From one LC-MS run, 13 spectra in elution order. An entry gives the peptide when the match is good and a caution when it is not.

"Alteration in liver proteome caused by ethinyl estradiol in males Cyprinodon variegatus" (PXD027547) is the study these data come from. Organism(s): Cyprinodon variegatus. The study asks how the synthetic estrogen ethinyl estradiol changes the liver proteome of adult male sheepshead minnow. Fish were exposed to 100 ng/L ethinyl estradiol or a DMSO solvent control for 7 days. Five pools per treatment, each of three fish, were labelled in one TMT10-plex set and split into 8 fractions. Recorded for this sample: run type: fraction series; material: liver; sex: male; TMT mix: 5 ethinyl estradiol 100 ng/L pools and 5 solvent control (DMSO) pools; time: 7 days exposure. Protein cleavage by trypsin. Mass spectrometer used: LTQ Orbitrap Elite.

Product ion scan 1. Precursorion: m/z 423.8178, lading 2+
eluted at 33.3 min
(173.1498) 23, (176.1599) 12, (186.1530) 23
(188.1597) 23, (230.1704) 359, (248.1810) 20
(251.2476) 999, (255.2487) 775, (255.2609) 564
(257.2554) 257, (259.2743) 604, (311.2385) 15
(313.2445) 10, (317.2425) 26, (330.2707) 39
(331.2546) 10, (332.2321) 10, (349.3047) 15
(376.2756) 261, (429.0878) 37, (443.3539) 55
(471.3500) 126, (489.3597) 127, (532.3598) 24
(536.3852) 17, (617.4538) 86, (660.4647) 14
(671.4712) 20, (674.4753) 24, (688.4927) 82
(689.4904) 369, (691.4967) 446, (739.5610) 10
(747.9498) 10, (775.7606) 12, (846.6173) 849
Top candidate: no peptide assigned
Neutral mass: 845.621 Da

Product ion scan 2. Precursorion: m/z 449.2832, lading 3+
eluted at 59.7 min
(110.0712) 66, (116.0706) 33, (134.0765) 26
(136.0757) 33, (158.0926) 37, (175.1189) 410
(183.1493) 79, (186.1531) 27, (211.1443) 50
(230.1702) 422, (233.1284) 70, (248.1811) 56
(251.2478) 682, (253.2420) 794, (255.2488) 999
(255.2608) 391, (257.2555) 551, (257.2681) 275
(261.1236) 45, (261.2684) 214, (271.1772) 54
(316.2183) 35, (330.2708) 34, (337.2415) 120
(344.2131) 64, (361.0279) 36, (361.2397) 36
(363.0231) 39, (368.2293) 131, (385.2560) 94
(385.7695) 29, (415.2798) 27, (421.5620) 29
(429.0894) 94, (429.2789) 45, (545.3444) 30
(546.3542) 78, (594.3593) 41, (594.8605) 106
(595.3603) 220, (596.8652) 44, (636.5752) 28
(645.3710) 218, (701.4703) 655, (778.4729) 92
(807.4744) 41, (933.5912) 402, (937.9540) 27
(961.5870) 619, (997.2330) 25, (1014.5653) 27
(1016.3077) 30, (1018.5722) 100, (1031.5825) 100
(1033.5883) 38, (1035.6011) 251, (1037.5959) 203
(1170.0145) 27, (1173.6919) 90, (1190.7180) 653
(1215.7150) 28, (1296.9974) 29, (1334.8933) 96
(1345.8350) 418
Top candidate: (+229.16)-NK(+229.16)PYPIR
Est. probability: 50%
Could also be: other [50%]
Neutral mass: 1344.828 Da
What each peak is: 136.0757 = Imm-Y, 158.0926 = y1-NH3, 175.1189 = y1, 230.1702 = whole tag, 271.1772 = y2-NH3, 316.2183 = a1, 344.2131 = b1, 368.2293 = y3-NH3, 385.2560 = y3, 645.3710 = y5, 701.4703 = b2, 933.5912 = a4, 961.5870 = b4, 1345.8350 = p

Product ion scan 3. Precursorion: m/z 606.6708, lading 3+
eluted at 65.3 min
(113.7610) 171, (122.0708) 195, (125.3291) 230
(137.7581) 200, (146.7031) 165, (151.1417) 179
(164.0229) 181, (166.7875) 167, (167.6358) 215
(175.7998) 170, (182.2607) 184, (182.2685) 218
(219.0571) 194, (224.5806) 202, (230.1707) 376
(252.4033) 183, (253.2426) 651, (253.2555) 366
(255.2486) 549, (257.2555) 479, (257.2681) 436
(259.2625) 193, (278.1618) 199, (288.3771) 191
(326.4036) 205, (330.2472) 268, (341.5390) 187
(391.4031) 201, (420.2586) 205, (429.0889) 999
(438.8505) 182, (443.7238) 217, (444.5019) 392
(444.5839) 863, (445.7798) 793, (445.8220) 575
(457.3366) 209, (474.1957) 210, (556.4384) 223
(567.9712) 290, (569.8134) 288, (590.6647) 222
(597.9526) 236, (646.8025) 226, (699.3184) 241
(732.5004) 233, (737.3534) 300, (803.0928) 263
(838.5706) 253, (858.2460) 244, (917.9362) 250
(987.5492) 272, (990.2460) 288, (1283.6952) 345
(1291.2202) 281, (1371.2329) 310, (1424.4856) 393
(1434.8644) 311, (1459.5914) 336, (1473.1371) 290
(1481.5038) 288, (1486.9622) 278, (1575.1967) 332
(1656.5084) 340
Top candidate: unassigned
Neutral mass: 1816.991 Da

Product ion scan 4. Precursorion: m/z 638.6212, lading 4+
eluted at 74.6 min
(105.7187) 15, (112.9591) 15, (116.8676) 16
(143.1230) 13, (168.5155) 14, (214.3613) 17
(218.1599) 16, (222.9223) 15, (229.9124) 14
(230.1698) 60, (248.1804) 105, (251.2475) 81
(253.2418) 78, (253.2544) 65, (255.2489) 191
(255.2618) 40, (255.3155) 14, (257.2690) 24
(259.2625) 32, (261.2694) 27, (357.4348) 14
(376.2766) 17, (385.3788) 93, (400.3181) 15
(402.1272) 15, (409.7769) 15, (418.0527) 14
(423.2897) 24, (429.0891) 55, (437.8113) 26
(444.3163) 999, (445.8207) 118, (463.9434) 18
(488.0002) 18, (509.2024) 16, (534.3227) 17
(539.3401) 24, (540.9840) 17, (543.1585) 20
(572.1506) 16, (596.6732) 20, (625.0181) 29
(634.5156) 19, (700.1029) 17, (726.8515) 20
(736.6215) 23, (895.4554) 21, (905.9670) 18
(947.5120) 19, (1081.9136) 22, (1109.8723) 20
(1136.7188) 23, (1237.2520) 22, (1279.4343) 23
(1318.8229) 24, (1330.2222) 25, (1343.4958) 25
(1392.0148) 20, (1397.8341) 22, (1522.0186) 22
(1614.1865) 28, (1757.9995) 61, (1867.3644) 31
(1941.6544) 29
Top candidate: none found
Neutral mass: 2550.456 Da

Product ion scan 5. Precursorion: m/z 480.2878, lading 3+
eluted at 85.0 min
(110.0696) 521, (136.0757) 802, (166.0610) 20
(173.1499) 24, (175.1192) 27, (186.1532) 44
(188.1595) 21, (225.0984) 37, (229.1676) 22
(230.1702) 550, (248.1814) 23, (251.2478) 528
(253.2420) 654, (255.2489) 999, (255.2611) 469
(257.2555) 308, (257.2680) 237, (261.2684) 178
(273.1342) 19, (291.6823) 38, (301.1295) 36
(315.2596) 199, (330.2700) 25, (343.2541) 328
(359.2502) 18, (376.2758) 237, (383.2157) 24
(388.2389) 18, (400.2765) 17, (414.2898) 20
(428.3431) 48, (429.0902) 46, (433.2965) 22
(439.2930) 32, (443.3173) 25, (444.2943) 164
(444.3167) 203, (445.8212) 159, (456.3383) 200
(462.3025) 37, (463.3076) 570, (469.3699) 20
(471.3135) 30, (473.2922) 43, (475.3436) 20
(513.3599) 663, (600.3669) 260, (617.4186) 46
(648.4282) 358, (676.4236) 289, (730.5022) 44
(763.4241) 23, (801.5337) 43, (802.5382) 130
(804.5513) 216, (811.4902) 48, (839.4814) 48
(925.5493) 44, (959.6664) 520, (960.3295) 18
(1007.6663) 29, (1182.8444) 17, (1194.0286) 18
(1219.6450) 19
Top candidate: (+229.16)-LIGYYHSK(+229.16)
Est. probability: 98%
Modified residues: a TMT 6/10/11-plex tag on the N-terminus and a TMT 6/10/11-plex tag on K8 | Mass error: +2.1 ppm | Neutral mass: 1437.842 Da
What each peak is: 110.0696 = Imm-H, 136.0757 = Imm-Y, 230.1702 = whole tag, 291.6823 = y3-H2O++, 315.2596 = a1, 343.2541 = b1, 359.2502 = y1-NH3, 376.2758 = y1, 428.3431 = a2, 456.3383 = b2, 463.3076 = y2, 513.3599 = b3, 600.3669 = y3, 648.4282 = a4, 676.4236 = b4, 763.4241 = y4, 811.4902 = a5, 839.4814 = b5

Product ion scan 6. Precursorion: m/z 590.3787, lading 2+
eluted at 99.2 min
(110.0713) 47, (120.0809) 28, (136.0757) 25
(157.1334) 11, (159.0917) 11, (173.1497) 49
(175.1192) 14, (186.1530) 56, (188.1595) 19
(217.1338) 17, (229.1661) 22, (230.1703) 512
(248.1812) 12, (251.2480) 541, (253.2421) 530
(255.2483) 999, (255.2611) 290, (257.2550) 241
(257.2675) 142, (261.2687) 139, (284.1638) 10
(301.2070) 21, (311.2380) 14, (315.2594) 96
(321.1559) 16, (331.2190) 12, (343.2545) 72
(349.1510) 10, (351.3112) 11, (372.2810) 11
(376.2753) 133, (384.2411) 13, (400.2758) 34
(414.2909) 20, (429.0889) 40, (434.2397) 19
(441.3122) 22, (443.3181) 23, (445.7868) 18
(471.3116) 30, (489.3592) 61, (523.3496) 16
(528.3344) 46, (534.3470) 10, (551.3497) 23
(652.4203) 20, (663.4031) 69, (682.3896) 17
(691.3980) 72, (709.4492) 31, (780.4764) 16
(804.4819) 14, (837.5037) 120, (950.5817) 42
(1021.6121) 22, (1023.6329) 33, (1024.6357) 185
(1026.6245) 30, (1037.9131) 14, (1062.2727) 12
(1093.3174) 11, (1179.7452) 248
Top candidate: (+229.16)-IGAGYLK(+229.16)
Est. probability: 90%
Modified residues: a TMT 6/10/11-plex tag on the N-terminus and a TMT 6/10/11-plex tag on K7 | Mass error: -0.0 ppm | Neutral mass: 1178.743 Da
What each peak is: 136.0757 = Imm-Y, 230.1703 = whole tag, 315.2594 = a1, 343.2545 = b1, 372.2810 = a2, 376.2753 = y1, 400.2758 = b2, 443.3181 = a3, 471.3116 = b3, 489.3592 = y2, 528.3344 = b4, 652.4203 = y3, 663.4031 = a5, 691.3980 = b5, 709.4492 = y4, 780.4764 = y5, 804.4819 = b6, 837.5037 = y6, 1179.7452 = p

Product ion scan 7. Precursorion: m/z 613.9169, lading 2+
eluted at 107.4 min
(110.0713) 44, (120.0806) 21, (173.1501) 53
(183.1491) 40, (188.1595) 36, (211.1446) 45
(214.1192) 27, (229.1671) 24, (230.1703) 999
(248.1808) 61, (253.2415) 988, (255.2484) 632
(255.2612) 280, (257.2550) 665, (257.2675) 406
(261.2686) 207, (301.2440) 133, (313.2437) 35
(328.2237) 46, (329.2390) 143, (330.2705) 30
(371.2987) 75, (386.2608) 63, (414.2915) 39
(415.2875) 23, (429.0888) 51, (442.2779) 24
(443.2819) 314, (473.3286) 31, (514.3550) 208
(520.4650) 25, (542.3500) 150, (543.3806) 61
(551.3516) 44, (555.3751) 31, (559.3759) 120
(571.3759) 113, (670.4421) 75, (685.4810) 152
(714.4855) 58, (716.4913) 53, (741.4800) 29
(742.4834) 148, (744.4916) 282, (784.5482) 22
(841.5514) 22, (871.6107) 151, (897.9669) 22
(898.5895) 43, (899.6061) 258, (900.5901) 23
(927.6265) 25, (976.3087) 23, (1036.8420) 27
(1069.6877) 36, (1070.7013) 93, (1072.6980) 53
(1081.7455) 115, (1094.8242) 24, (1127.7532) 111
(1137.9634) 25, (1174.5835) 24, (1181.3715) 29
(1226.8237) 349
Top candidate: not identified
Neutral mass: 1225.819 Da

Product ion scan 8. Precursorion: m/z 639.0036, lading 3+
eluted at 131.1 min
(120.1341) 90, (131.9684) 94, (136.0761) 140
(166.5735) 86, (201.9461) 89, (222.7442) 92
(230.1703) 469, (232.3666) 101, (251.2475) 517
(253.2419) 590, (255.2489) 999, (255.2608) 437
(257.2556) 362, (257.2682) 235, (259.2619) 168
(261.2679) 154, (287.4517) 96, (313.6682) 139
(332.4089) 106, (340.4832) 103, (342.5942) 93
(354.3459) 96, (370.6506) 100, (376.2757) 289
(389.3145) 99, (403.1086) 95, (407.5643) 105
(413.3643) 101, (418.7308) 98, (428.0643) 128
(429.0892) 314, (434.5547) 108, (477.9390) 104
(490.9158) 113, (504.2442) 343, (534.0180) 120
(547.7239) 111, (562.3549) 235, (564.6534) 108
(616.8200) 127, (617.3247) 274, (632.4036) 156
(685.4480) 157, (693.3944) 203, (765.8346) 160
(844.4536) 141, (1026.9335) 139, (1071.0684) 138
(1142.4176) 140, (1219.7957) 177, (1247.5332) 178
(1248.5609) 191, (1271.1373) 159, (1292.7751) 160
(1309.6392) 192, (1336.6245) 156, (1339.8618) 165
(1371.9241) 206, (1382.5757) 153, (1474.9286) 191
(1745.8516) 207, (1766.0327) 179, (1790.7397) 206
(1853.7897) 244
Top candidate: (+229.16)-C(+57.02)NIVQNYTMWK(+229.16)
Est. probability: 80%
Could also be: other [20%]
Neutral mass: 1913.989 Da
What each peak is: 136.0761 = Imm-Y, 230.1703 = whole tag, 376.2757 = y1, 504.2442 = b2, 562.3549 = y2, 617.3247 = b3, 693.3944 = y3, 844.4536 = b5, 1336.6245 = b9-NH3

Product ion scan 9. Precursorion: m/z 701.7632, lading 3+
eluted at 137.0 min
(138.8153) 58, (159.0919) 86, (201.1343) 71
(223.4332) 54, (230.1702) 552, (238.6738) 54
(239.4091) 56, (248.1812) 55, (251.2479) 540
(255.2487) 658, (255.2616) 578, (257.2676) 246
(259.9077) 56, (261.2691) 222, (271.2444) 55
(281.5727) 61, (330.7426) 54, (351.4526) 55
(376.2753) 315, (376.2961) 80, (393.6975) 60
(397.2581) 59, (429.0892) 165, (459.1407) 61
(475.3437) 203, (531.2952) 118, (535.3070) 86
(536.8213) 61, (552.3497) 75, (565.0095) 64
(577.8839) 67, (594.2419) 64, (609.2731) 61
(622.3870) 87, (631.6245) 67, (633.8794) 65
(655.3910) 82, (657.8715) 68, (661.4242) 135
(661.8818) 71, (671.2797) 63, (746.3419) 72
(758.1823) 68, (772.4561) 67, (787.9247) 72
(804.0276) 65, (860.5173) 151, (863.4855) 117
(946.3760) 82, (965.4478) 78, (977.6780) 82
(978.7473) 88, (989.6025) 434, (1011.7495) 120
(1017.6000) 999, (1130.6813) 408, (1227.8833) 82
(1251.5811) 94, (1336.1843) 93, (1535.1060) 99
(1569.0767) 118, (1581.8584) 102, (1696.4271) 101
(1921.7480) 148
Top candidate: (+229.16)-K(+229.16)TEAELIAQWVK(+229.16)
Est. probability: 85%
Could also be: other [15%]
Modified residues: a TMT 6/10/11-plex tag on the N-terminus, a TMT 6/10/11-plex tag on K1 and a TMT 6/10/11-plex tag on K12 | Mass error: -1.4 ppm | Neutral mass: 2102.268 Da
What each peak is: 159.0919 = Imm-W, 230.1702 = whole tag, 376.2753 = y1, 475.3437 = y2, 622.3870 = b7++, 661.4242 = y3, 772.4561 = y4-NH3, 860.5173 = y5, 989.6025 = a5, 1017.6000 = b5, 1130.6813 = b6

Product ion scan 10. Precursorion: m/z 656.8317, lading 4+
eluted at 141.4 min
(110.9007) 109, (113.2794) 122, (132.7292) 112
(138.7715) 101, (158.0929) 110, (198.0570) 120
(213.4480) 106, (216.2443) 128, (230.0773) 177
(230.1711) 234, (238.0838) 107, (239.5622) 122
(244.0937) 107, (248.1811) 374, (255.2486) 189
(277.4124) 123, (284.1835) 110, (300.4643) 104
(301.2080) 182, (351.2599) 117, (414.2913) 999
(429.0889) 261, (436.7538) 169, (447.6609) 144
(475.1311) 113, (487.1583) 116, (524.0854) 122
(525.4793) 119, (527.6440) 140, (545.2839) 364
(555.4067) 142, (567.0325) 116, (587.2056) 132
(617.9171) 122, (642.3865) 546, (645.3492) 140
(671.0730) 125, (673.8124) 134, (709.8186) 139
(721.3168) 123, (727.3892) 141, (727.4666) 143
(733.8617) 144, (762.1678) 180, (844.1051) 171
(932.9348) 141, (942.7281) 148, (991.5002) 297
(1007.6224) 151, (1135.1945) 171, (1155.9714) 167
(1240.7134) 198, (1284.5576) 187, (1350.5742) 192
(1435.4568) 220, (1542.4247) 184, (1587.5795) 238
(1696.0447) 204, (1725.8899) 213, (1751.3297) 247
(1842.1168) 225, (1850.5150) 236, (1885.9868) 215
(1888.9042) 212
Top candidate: none found
Neutral mass: 2623.298 Da

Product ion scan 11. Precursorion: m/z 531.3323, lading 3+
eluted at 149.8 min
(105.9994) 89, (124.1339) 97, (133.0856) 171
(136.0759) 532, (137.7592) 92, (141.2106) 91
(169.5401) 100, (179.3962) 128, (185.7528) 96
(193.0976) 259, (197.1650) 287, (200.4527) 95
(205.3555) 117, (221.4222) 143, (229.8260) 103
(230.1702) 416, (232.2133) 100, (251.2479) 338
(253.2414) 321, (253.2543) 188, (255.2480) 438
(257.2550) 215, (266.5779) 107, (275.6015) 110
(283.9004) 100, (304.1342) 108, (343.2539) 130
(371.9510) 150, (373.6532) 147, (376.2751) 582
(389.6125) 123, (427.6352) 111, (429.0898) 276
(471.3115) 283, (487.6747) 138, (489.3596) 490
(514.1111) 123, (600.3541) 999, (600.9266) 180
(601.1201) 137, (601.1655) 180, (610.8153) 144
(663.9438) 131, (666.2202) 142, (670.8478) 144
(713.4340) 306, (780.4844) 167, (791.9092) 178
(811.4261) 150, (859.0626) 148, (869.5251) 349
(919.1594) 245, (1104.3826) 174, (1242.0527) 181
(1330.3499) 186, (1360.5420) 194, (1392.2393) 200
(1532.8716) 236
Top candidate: (+229.16)-IQELVGYAIK(+229.16)
Est. probability: 98%
Modified residues: a TMT 6/10/11-plex tag on the N-terminus and a TMT 6/10/11-plex tag on K10 | Mass error: -0.0 ppm | Neutral mass: 1590.975 Da
What each peak is: 136.0759 = Imm-Y, 230.1702 = whole tag, 343.2539 = b1, 376.2751 = y1, 471.3115 = b2, 489.3596 = y2, 600.3541 = b3, 713.4340 = b4, 780.4844 = y5, 869.5251 = b6

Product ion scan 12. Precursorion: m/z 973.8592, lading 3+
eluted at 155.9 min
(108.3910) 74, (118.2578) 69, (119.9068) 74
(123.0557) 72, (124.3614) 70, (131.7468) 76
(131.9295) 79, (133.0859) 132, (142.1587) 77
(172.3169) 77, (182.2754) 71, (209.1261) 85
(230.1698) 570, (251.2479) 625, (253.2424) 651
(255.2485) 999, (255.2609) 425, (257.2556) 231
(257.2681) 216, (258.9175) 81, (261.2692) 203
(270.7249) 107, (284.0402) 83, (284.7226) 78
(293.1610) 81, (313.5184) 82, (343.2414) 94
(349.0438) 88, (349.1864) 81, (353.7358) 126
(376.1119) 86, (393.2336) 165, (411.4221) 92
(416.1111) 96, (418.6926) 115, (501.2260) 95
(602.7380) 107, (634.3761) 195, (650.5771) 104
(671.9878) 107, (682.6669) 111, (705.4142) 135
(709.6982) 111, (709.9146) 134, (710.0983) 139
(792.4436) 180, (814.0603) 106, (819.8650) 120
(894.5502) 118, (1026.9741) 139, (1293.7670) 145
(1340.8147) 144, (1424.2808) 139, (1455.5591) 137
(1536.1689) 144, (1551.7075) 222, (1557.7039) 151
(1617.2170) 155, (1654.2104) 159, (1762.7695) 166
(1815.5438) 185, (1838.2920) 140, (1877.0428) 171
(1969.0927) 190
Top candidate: (+229.16)-YGLAASVFTNDIDK(+229.16)ANYVSSGLR
Est. probability: 55%
Could also be: other [45%]
Neutral mass: 2918.556 Da
What each peak is: 230.1698 = whole tag, 393.2336 = b1, 634.3761 = b4, 705.4142 = b5, 792.4436 = b6

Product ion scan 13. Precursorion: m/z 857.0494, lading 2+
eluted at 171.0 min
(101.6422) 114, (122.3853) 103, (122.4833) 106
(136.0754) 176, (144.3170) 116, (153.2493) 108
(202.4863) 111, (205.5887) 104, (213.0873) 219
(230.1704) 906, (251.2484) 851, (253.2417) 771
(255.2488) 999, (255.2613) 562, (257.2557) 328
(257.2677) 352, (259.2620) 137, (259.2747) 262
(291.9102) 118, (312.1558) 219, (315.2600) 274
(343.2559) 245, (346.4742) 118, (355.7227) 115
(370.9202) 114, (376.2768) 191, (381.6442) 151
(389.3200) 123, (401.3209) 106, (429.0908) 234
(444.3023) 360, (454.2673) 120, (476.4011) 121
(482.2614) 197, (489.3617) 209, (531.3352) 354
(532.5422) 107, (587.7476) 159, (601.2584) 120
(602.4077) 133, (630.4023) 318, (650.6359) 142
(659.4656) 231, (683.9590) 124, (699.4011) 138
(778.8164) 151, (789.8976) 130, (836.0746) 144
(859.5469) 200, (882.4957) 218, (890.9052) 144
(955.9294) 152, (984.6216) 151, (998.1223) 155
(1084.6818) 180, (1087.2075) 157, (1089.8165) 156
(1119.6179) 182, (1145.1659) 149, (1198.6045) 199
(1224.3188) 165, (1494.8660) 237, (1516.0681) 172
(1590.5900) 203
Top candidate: (+229.16)-LTSVPDVIGILK(+229.16)
Est. probability: 80%
Could also be: other [20%]
Neutral mass: 1712.084 Da
What each peak is: 230.1704 = whole tag, 315.2600 = a1, 343.2559 = b1, 376.2768 = y1, 444.3023 = b2, 489.3617 = y2, 531.3352 = b3, 602.4077 = a4, 630.4023 = b4, 659.4656 = y4